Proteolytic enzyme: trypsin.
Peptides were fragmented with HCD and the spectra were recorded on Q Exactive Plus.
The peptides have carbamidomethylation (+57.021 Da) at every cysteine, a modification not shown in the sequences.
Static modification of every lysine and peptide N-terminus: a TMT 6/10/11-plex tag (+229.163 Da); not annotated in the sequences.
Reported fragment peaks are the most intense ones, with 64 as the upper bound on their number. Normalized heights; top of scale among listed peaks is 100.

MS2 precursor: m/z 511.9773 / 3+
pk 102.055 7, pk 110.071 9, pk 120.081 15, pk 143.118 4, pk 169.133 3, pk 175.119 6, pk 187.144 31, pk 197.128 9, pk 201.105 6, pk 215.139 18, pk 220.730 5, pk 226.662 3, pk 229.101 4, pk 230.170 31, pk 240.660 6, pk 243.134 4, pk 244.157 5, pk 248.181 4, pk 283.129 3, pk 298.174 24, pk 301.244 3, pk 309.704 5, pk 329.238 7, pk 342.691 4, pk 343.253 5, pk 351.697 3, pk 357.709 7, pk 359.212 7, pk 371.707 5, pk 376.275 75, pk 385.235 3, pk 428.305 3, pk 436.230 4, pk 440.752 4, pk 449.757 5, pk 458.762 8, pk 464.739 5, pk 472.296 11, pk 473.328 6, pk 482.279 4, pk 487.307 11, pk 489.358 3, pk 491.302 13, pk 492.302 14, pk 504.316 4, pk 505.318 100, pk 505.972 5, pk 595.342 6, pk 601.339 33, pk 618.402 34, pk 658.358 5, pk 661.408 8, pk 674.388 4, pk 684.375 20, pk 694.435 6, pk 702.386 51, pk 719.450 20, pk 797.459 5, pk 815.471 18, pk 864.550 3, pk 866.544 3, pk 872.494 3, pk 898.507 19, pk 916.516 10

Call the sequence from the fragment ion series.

Precursor neutral mass is 1532.910 Da (m/z 511.9773, charge state 3+).

y ladder as read from the C-terminus, with water plus a proton (19.018) as the base:
y1 376.275: +357.257 = K(+229.16)
y2 505.318: +129.043 = E
y3 618.402: +113.084 = L/I
y4 719.450: +101.048 = T
Gap between the last y ion and the whole peptide (MH+): 814.47 = a gap that this step does not resolve

b ladder (N-terminus first), start = proton (1.007):
b1 359.212: +358.205 = E with the terminal +229.16
b2 472.296: +113.084 = L/I
b3 601.339: +129.043 = E
b4 702.386: +101.047 = T
b5 815.471: +113.085 = L/I
b6 916.516: +101.045 = T
MH+ - H2O - last b ion: 599.39 = a gap that this step does not resolve

Peptide matched to the spectrum: EIETLTLEK, computed mass 1532.907 Da. Note that the steps do not separate L from I.

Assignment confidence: 0.99
Fragment matches: {"102.055": "immonium E", "187.144": "internal-TL-CO", "197.128": "internal-TL-H2O", "215.139": "internal-TL", "230.170": "whole tag", "243.134": "internal-IE", "244.157": "y2-H2O++", "309.704": "y3++", "359.212": "b1", "376.275": "y1", "472.296": "b2", "487.307": "y2-H2O", "505.318": "y2", "505.972": "p-H2O+++", "601.339": "b3", "618.402": "y3", "674.388": "a4", "684.375": "b4-H2O", "702.386": "b4", "719.450": "y4", "797.459": "b5-H2O", "815.471": "b5", "898.507": "b6-H2O", "916.516": "b6"}